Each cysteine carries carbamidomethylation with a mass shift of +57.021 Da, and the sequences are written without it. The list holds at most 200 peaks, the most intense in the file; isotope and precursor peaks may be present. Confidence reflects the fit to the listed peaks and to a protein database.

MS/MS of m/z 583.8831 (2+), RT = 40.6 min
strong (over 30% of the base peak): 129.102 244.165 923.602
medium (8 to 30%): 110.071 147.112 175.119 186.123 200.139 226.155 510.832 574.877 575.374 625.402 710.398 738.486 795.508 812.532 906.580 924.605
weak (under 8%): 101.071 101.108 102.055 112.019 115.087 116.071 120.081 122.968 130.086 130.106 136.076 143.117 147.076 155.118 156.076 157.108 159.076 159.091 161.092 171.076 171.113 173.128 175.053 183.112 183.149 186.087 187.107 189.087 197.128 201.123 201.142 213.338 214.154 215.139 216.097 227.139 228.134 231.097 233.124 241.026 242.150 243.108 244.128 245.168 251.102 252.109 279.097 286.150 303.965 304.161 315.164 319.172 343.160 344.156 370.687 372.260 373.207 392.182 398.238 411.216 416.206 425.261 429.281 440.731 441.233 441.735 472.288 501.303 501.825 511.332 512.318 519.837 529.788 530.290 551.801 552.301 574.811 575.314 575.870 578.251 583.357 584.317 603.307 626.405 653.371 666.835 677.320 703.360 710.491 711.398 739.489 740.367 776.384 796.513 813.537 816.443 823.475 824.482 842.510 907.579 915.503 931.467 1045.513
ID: RELILLGKPK
Confidence in the match: almost certain, 99%
Modified residues: none
Chemical formula: C54H99N15O13
Monoisotopic mass: 1165.7547 Da
Precursor mass error: -2.6 ppm
Intensity explained: 63%
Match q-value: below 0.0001
Protein's organism: Mus musculus
Observed mass: 1165.752 Da
Order not fixed by the main ion series: R1-E2
Ions assigned: 147.112 is y1 | 244.165 is y2 | 372.260 is y3 | 429.281 is y4 | 286.150 is b2 | 512.318 is b4 | 625.402 is b5 | 738.486 is b6 | 795.508 is b7 | 923.602 is b8 | 510.832 is b9²⁺ | 129.102 is y1-H2O | 130.086 is y1-NH3 | 226.155 is y2-H2O | 227.139 is y2-NH3 | 906.580 is b8-NH3 | 501.825 is b9-H2O²⁺ | 710.491 is a6 | 574.877 is precursor-H2O²⁺ | 575.374 is precursor-NH3²⁺ | 143.117 is int. LG-CO | 171.113 is int. LG | 186.123 is int. GK | 101.108 is imm. K | 102.055 is imm. E | 130.106 is y1-H2O iso1 | 245.168 is y2 iso1 | 511.332 is b9²⁺ iso1 | 575.870 is precursor-NH3²⁺ iso1 | 626.405 is b5 iso1 | 739.489 is b6 iso1 | 796.513 is b7 iso1 | 907.579 is b8-NH3 iso1 | 924.605 is b8 iso1

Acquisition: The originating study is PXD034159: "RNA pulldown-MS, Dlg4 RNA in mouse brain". The material is from Mus musculus. Sample details: material: brain lysate; extract: RNA pulldown eluate (biotin elution). Enzyme: trypsin. The data come from Q Exactive HF.